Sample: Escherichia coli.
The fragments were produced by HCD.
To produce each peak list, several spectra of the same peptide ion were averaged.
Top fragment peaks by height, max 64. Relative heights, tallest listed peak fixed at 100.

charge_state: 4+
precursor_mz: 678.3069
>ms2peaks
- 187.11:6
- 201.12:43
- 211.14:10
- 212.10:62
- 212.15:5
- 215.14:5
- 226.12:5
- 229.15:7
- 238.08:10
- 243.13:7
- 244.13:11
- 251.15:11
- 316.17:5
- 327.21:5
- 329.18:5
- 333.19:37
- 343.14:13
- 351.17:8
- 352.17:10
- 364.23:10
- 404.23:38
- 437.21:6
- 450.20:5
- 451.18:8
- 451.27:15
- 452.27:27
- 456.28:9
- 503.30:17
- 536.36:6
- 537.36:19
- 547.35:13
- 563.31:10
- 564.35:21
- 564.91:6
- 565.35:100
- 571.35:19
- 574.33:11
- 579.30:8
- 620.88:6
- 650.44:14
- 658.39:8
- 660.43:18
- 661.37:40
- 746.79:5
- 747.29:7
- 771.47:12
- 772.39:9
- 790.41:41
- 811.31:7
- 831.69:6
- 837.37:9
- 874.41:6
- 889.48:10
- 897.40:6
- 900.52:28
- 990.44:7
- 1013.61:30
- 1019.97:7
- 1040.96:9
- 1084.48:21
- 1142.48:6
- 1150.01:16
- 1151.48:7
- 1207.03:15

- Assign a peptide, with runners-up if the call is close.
  VTPNMSTWRPC[+305.0682]DQVESAVAWK (confidence 99%)

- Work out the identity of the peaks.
  y2 (333.19), y3 (404.23), y4 (503.30), y5 (574.33), y6 (661.37), y7 (790.41), y8 (889.48), y13 2+ (897.40), y14 2+ (990.44), y15 2+ (1040.96), y16 2+ (1084.48), y17 2+ (1150.01), y18 2+ (1207.03), y19 3+ (837.37), b2 (201.12), y2-NH3 (316.17), y7-H2O (772.39), int(SAVA) (329.18), int(PNM) (343.14)